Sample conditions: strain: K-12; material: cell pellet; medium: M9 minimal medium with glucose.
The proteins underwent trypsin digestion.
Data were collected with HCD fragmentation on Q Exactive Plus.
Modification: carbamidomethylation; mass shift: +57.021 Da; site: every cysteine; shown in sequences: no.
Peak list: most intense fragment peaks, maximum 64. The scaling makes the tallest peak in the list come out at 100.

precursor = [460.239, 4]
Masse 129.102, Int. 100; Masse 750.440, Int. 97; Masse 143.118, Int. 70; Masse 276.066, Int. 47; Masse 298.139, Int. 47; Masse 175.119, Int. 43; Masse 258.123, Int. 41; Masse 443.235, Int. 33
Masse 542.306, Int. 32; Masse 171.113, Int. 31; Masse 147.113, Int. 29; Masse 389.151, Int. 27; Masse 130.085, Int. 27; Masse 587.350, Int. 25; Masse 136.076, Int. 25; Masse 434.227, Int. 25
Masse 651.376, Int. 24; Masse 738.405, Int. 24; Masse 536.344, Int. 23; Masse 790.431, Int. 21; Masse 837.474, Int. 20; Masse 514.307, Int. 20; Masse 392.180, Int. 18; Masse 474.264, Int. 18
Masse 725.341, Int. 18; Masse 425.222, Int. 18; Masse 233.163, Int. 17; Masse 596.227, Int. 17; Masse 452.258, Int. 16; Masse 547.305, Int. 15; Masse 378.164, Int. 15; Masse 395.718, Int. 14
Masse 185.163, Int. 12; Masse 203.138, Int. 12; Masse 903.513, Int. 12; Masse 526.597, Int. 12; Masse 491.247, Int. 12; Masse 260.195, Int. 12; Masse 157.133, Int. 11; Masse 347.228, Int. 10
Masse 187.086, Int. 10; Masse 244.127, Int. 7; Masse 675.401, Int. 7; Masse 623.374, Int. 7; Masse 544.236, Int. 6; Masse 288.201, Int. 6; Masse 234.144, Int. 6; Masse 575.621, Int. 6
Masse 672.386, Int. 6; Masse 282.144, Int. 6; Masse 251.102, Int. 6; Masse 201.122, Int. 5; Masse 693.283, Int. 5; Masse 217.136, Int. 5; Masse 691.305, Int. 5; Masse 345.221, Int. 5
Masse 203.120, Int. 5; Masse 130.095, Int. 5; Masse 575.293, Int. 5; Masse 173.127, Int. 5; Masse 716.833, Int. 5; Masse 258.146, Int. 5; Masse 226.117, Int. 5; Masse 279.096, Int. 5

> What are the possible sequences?
LFKDANDMLDKLSAEK (very strong, 99%)

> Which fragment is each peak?
| m/z | ion |
|---|---|
| 129.102 | y1-H2O |
| 147.113 | y1 |
| 130.085 | y1-NH3 |
| 434.227 | y4 |
| 790.431 | y7 |
| 725.341 | y13 2+ |
| 233.163 | a2 |
| 452.258 | y8 2+ |
| 547.305 | y5 |
| 395.718 | y7 2+ |
| 903.513 | y8 |
| 526.597 | y14 3+ |
| 244.127 | b4-NH3 2+ |
| 675.401 | y6 |
| 575.621 | y15 3+ |
| 575.293 | y10 2+ |
| 716.833 | y13-NH3 2+ |
| 258.146 | y2-H2O |